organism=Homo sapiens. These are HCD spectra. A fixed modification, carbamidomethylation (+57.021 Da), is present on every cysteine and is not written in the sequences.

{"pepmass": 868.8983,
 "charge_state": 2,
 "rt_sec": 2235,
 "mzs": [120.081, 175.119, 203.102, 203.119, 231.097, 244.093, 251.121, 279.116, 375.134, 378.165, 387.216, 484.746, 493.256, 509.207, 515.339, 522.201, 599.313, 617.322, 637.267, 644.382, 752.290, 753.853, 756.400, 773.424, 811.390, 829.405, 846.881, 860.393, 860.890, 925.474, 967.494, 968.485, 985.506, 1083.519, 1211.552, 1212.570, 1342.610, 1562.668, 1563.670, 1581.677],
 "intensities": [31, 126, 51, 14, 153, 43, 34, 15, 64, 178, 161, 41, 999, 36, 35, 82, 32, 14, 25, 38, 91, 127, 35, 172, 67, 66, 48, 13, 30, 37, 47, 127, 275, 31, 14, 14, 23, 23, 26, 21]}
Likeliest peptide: TEFMQDPDEEALRR
Certainty: near certain
PTMs: none | Chemical formula: C72H113N21O27S | Theoretical neutral mass: 1735.7835 Da | Explained intensity: 84% | Bond coverage: 9 of 13 | Species: Homo sapiens | Order not fixed by the main ion series: T1-E2, P7-D8, A11-R13
Labelled peaks:
- y8++, 493.256
- y8+, 985.506
- b3+, 378.165
- y6+, 773.424
- b2+, 231.097
- y12++, 753.853
- y8-NH3+, 968.485
- y1+, 175.119
- b6+, 752.290
- int(FMQD), 522.201
- int(MQD), 375.134
- a2+, 203.102
- y8-H2O+, 967.494
- int(QD), 244.093
- y8-NH3++, 484.746
- y5+, 644.382
- b4+, 509.207
- y6-NH3+, 756.400
- y4+, 515.339
- int(FM-CO), 251.121
- imm. F, 120.081
- b13+ iso1, 1563.670
- b5+, 637.267
- b13+, 1562.668
- y11-NH3+, 1342.610
- int(FM), 279.116
- y10-NH3+, 1211.552